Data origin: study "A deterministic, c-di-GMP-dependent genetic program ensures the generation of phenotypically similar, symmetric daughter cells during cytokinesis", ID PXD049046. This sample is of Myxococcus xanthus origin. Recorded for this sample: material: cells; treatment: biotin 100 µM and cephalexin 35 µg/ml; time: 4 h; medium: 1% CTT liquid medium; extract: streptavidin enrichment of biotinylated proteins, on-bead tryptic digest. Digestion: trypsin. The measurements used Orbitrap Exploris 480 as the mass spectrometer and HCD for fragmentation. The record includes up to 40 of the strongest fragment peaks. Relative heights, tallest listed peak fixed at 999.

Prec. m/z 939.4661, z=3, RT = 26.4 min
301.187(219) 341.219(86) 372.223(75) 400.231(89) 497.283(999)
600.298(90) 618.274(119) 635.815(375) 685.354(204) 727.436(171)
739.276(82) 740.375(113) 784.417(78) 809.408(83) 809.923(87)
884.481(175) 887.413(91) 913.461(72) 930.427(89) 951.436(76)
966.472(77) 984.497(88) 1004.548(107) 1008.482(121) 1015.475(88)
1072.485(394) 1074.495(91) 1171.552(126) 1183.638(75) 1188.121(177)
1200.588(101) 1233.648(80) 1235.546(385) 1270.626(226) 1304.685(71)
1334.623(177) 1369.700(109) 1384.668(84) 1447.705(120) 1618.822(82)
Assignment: VIQTDNLEASQAVLVYGQM(ox)NEPPGAR [secure, 99%]
Precursor mass error: -1.6 ppm
Source protein: ATP synthase subunit beta (atpD, Q1CX36)
Residues: 209-234
Order taken from the database: V1-Q3, T4-L7, S10-Q11, N20-E21, P23-R26
Peak labels: {"341.219": "b3", "400.231": "y4", "497.283": "y5", "618.274": "y11(2+)", "740.375": "y7", "784.417": "b7", "809.408": "y15(2+)", "887.413": "y8", "913.461": "b8", "984.497": "b9", "1008.482": "y19-NH3(2+)", "1015.475": "y9", "1072.485": "y10", "1171.552": "y11-CH4SO", "1235.546": "y11", "1270.626": "b12", "1334.623": "y12", "1369.700": "b13", "1447.705": "y13"}
Probable second peptide in the scan: LFNEAATQYGAEVLAPGK/2 at m/z 939.98, with y3 301.187, y4 372.223, y10 1004.548, y12 1233.648, y13 1304.685